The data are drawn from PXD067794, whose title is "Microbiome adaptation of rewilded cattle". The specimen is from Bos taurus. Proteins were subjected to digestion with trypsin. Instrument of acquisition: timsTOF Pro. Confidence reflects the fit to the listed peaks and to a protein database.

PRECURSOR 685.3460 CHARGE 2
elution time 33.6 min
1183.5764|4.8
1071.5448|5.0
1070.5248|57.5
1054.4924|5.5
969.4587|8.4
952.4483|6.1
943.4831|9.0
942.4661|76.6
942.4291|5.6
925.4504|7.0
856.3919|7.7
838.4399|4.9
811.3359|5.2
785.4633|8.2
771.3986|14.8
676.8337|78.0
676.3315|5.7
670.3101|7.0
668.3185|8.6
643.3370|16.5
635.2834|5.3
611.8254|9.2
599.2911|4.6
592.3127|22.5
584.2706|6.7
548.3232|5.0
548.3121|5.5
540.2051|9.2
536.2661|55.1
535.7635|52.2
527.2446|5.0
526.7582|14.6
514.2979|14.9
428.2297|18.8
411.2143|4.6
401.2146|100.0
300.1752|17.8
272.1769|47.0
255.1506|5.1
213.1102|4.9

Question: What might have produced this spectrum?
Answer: WLQGNQELPRE 99%

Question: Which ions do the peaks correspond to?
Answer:
- y3, 401.21
- y4, 514.30
- y5, 643.34
- y6, 771.40
- y8, 942.47
- y9, 1070.52
- y9++, 535.76
- y10++, 592.31
- b2, 300.18
- b3, 428.23
- b5, 599.29
- b7, 856.39
- b10++, 611.83
- y8-NH3, 925.45
- y9-H2O++, 526.76
- y9-NH3++, 527.24
- b8-NH3, 952.45
- a2, 272.18
- p-H2O++, 676.33
- p-NH3++, 676.83
- y9++ 13C, 536.27

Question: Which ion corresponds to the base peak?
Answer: The m/z 401.2146 peak is y3, meaning the last 3 residues (PRE), charge 1+.

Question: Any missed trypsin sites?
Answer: Total missed: 1 (after R10).